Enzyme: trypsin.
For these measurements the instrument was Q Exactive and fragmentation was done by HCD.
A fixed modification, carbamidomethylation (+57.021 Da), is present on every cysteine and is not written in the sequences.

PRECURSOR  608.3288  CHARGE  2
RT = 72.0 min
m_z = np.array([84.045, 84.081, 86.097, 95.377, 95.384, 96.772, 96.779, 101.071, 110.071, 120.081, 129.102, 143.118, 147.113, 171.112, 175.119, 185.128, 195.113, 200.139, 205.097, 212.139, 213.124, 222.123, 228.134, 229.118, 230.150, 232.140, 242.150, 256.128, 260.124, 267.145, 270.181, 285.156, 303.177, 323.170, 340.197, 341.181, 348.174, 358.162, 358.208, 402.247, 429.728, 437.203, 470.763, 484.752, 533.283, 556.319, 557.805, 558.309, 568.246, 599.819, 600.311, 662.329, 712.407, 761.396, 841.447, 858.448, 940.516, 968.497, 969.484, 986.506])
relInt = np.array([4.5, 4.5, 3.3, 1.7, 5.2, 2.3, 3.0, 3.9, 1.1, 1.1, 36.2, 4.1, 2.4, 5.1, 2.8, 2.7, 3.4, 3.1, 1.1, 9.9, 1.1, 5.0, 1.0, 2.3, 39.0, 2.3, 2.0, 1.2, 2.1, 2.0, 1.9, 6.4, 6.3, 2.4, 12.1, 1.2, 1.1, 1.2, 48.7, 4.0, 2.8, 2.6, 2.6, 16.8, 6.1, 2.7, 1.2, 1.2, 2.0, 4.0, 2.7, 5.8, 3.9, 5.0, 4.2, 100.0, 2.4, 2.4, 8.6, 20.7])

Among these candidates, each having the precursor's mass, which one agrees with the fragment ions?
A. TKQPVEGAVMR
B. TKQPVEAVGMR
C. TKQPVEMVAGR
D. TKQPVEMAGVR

TKQPVEMVAGR, listed as C. Count of matched b and y ions: 11 for A, 11 for B, 14 for C and 12 for D.

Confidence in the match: 0.99
Annotation: 84.045 = E-H2O immonium, 84.081 = K-NH3 immonium, 101.071 = Q immonium, 143.118 = internal-VA-CO, 171.112 = internal-VA, 175.119 = y1, 212.139 = b2-H2O, 213.124 = b2-NH3, 228.134 = internal-VAG, 229.118 = internal-VE, 230.150 = b2, 232.140 = y2, 267.145 = y5²⁺, 303.177 = y3, 340.197 = b3-H2O, 341.181 = b3-NH3, 358.208 = b3, 402.247 = y4, 429.728 = y8²⁺, 484.752 = y9-H2O²⁺, 533.283 = y5, 557.805 = y10²⁺, 558.309 = y10²⁺ M+1, 599.819 = p-NH3²⁺, 662.329 = y6, 761.396 = y7, 858.448 = y8, 968.497 = y9-H2O, 969.484 = y9-NH3, 986.506 = y9